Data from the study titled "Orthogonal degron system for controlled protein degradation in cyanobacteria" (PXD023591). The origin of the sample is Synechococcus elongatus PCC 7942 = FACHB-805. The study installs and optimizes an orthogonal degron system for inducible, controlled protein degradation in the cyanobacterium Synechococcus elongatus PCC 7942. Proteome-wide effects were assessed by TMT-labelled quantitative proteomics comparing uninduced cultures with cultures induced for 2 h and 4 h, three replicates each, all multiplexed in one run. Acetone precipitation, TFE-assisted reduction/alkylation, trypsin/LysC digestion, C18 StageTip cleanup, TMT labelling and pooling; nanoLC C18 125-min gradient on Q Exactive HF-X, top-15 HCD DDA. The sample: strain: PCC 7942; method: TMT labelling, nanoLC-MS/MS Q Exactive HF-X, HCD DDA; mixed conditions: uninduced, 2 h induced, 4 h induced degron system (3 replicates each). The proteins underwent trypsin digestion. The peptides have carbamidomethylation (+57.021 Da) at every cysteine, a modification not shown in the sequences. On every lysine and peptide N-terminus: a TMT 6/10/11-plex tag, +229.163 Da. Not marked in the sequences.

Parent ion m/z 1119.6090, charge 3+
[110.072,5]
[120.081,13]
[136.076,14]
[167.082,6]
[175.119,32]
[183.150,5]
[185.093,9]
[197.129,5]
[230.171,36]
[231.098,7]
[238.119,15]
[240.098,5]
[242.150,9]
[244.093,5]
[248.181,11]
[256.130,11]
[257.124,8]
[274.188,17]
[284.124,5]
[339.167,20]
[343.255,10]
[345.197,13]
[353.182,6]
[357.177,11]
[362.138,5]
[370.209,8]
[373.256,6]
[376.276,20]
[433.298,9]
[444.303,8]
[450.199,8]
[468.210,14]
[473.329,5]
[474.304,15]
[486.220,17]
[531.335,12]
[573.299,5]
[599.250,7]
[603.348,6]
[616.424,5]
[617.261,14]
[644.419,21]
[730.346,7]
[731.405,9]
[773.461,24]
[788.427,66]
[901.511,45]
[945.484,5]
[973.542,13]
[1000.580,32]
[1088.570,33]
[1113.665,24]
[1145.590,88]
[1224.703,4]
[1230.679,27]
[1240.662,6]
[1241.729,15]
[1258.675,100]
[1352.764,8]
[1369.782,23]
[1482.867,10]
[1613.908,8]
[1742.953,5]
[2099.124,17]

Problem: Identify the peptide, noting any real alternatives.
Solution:
#1 LTSIEEADGIPSATEMIQQLVIGQETVVR (strong, 90%)

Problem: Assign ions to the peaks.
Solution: 167.082 int PS-H2O, 175.119 y1, 185.093 int PS, 230.171 intact tag, 231.098 int TE, 238.119 int PSA-H2O, 242.150 int IQ, 244.093 int ADG, 256.130 int PSA, 257.124 int QQ, 274.188 y2, 343.255 b1, 357.177 int ADGI, 362.138 int TEM, 370.209 int IQQ, 373.256 y3, 444.303 b2, 474.304 y4, 486.220 int PSATE, 531.335 b3, 603.348 y5, 616.424 a4, 617.261 int PSATEM, 644.419 b4, 731.405 y6, 773.461 b5, 788.427 y7, 901.511 y8, 973.542 b7, 1000.580 y9, 1088.570 b8, 1113.665 y10, 1145.590 b9, 1224.703 y11-NH3, 1230.679 a10, 1240.662 b10-H2O, 1241.729 y11, 1258.675 b10, 1352.764 y12-NH3, 1369.782 y12, 1482.867 y13, 1613.908 y14, 1742.953 y15, 2099.124 y19